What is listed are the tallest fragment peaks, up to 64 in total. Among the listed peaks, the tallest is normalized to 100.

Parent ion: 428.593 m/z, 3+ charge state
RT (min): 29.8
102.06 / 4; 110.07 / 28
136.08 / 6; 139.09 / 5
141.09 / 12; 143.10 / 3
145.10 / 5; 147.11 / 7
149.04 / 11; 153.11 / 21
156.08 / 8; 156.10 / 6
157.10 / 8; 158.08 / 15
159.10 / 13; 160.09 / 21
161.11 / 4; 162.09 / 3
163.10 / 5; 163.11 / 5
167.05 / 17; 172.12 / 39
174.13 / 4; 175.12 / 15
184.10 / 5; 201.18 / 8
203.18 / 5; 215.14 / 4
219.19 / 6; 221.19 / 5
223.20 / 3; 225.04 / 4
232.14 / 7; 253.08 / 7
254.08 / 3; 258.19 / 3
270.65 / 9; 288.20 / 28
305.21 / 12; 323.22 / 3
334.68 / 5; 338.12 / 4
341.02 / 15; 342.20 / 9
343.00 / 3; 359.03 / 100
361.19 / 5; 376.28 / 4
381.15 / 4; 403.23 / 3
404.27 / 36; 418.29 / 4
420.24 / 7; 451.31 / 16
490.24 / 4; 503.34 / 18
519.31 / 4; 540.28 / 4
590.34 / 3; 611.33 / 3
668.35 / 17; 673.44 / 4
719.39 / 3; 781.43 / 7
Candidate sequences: {"(itraq8)-VLVGAHDLR": "90%", "(itraq8)-VVLGAHDLR": "10%"}
Monoisotopic mass: 1282.7664 Da | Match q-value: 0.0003 | Precursor neutral mass: 1282.757 Da | Order taken from the database: L2-V3
Peaks accounted for for the first candidate: 110.07 imm. H, 175.12 y1, 270.65 y4++, 288.20 y2, 334.68 y6++, 376.28 a1, 381.15 int(GAHD), 403.23 y3, 404.27 b1, 540.28 y4, 611.33 y5, 668.35 y6, 673.44 b4

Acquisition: The sample was obtained from Penaeus vannamei. Experimental condition: material: hepatopancreas; treatment: white spot syndrome virus infection; time: 12 h post infection. Cleavage enzyme: trypsin. Spectra from Q Exactive HF.